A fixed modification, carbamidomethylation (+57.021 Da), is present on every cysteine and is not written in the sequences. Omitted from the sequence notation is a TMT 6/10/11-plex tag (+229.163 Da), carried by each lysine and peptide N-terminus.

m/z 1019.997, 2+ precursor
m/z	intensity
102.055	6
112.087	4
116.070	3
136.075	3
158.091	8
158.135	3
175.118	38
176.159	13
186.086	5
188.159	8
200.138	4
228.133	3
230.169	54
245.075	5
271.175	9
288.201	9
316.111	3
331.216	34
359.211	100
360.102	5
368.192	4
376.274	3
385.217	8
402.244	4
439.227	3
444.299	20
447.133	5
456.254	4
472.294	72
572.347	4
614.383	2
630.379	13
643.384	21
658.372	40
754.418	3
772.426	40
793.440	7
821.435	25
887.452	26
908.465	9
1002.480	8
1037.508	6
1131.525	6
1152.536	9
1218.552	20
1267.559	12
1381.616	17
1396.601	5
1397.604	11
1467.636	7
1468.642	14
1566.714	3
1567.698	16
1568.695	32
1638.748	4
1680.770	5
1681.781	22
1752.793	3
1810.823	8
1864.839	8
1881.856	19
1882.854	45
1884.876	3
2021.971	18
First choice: ELWYSEDDEAVANLR (almost certain)
Calculated monoisotopic mass: 2037.9846 Da
Matched intensity: 76%
Backbone bonds with an ion: 14 of 14
Source protein: Apoptosis-inducing factor 1, mitochondrial (NEMVEDRAFT_v1g79630, A7RFR9)
Species: Nematostella vectensis
Neutral mass: 2037.979 Da
Explained peaks:
Imm-E	102.06
Imm-R-NH3	112.09
Imm-Y	136.08
y1-NH3	158.09
y1	175.12
internal-AN	186.09
internal-NL-CO	200.14
internal-NL	228.13
tag ion	230.17
internal-ED	245.08
y2-NH3	271.18
y2	288.20
internal-DEA	316.11
a1	331.22
b1	359.21
internal-EDD	360.10
y3-NH3	385.22
y3	402.24
a2	444.30
internal-SEDD	447.13
y4-NH3	456.25
b2	472.29
y5	572.35
a3	630.38
y6	643.38
b3	658.37
y7-H2O	754.42
y7	772.43
a4	793.44
b4	821.44
y8	887.45
b5	908.47
y9	1002.48
b6	1037.51
y10	1131.53
b7	1152.54
y11	1218.55
b8	1267.56
y12	1381.62
b9	1396.60
b10	1467.64
b11	1566.71
y13	1567.70
y14	1680.77

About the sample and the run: The sample analysed here came from Nematostella vectensis. Experimental condition: material: decellularized mesoglea (extracellular matrix). Cleavage enzyme: trypsin. The mass spectrometer used for acquisition was Q Exactive.